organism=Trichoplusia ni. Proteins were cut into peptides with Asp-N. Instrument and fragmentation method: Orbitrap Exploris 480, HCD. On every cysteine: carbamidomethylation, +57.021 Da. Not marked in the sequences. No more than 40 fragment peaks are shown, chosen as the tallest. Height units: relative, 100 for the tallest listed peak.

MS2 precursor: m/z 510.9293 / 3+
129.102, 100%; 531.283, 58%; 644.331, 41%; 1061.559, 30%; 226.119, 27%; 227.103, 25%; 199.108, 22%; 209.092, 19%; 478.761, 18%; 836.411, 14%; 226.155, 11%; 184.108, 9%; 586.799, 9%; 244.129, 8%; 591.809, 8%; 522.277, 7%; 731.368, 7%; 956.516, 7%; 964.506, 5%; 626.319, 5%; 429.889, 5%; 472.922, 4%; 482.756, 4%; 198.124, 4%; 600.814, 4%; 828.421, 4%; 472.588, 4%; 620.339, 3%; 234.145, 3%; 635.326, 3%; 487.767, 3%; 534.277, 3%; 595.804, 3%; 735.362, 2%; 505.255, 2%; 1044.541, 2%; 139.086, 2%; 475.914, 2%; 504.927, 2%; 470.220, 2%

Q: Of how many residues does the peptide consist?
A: The peptide is 13 residues long.

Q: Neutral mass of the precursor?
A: 1529.766 Da, which is the difference m/z − 1.00728 multiplied by 3.

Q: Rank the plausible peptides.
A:
#1 DKPEPKTDRTEKS: 0.98

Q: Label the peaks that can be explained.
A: 226.119 b2-H2O; 226.155 int(KP); 227.103 b2-NH3; 234.145 y2; 244.129 b2; 429.889 y11+++; 470.220 b4; 472.588 y12+++; 472.922 y12+++ isotope; 482.756 y8++; 504.927 p-H2O+++; 505.255 p-NH3+++; 522.277 y9-H2O++; 531.283 y9++; 534.277 b9++; 586.799 y10-H2O++; 595.804 y10++; 620.339 y5; 635.326 y11-H2O++; 644.331 y11++; 735.362 y6; 836.411 y7; 964.506 y8; 1044.541 y9-NH3; 1061.559 y9